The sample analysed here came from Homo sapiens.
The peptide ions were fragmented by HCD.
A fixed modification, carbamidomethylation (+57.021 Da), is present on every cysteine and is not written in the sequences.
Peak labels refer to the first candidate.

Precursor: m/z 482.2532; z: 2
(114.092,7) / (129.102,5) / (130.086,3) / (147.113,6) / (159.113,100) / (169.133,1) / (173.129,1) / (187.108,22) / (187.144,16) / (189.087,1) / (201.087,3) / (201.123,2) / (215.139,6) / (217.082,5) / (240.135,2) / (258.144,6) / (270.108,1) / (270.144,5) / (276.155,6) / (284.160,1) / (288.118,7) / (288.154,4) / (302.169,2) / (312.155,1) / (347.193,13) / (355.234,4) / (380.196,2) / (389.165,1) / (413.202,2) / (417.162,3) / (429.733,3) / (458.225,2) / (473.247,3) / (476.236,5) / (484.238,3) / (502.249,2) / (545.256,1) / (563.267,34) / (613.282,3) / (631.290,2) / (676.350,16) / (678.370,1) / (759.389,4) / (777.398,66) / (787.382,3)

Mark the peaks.
a2 at 159.113; y7 at 777.398; y5 at 563.267; b2 at 187.108; int. TL-CO at 187.144; y6 at 676.350; y3 at 347.193; int. SEA at 288.118; int. TL at 215.139; y2 at 276.155; y1 at 147.113; y2-H2O at 258.144; b3-H2O at 270.144; y4 at 476.236; y1-H2O at 129.102; int. SE at 217.082; b3 at 288.154; y7-H2O at 759.389; int. SEAE at 417.162; precursor-H2O++ at 473.247; y1-NH3 at 130.086; int. EA at 201.087; y8-H2O++ at 429.733; y4-H2O at 458.225; int. VT at 201.123; int. TLS at 302.169; y7-H2O++ at 380.196; int. SEA-H2O at 270.108; int. TLS-H2O at 284.160; int. SE-CO at 189.087; y5-H2O at 545.256; int. VT-CO at 173.129

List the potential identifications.
SVTLSEAEK, probability 0.99